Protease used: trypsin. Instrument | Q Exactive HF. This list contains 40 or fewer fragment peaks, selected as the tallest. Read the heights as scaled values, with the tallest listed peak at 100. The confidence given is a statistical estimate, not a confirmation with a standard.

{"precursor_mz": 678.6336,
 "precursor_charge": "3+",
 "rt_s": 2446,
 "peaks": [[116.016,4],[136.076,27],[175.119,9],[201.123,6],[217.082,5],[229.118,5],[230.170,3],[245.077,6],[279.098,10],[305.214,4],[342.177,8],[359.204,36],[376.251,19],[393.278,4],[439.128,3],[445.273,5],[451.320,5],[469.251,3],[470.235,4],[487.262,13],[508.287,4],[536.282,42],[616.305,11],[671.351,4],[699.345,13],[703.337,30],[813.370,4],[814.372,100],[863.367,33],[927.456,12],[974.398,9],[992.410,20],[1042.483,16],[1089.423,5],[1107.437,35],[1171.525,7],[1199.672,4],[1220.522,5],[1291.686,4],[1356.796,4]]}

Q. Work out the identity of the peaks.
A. y1 +R 175.119, y3 +PS 359.204, y4 +Q 487.262, y5 +E 616.305, y6 +S 703.337, y7 +C(cam) 863.367, y8 +E 992.410, y9 +D 1107.437, y10 +I 1220.522, b1 +(tmtpro)-A 376.251, b2 +C(cam) 536.282, b3 +Y 699.345, b4 +D 814.372, b5 +I 927.456, b6 +D 1042.483, b7 +E 1171.525, y3-NH3 342.177, y4-H2O 469.251, y4-NH3 470.235, y8-H2O 974.398, y9-H2O 1089.423, a2 508.287, a3 671.351, int(DI-CO) 201.123, int(SE) 217.082, int(DI) 229.118, int(DE) 245.077, int(YD) 279.098, int(C(cam)YD) 439.128, imm Y 136.076, whole tag 305.214

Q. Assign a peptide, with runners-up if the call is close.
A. (tmtpro)-AC(cam)YDIDEC(cam)SEQPSR
Confidence in the match: near certain, 99%